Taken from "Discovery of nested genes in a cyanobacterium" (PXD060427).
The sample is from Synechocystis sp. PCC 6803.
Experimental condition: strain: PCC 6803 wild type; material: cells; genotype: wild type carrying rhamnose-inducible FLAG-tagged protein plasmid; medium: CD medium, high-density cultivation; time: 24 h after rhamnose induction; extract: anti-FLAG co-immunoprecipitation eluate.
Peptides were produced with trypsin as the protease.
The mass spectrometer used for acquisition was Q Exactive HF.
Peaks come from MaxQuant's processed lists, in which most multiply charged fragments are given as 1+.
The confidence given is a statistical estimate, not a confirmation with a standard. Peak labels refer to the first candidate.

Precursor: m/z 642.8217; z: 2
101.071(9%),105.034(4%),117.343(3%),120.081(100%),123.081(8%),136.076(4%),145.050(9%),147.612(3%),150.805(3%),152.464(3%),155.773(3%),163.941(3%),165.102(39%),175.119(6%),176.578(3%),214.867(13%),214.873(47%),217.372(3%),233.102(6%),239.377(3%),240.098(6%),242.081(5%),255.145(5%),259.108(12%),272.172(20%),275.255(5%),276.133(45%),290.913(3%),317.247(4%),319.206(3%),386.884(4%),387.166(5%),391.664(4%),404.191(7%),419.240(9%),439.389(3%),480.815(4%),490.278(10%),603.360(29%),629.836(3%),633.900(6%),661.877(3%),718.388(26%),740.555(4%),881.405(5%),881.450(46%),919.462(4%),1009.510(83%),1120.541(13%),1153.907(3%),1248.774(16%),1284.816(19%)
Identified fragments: [(175.12, "y_1"), (272.17, "y_2"), (419.24, "y_3"), (490.28, "y_4"), (603.36, "y_5"), (718.39, "y_6"), (881.45, "y_7"), (1009.51, "y_8"), (276.13, "b_2"), (404.19, "b_3"), (255.15, "y_2-NH3"), (1120.54, "y_9-NH3"), (259.11, "b_2-NH3"), (387.17, "b_3-NH3"), (101.07, "immonium Q"), (120.08, "immonium F"), (136.08, "immonium Y")]
First choice: FQQYDLAFPR, firm, 99%
Modified residues: none
Molecular formula: C61H85N15O16
Monoisotopic mass: 1283.6299 Da
Precursor mass error: -0.8 ppm
Share of listed intensity explained: 62%
Bonds covered: 8 of 9
Source protein: Sll0837 protein (sll0837, P73762)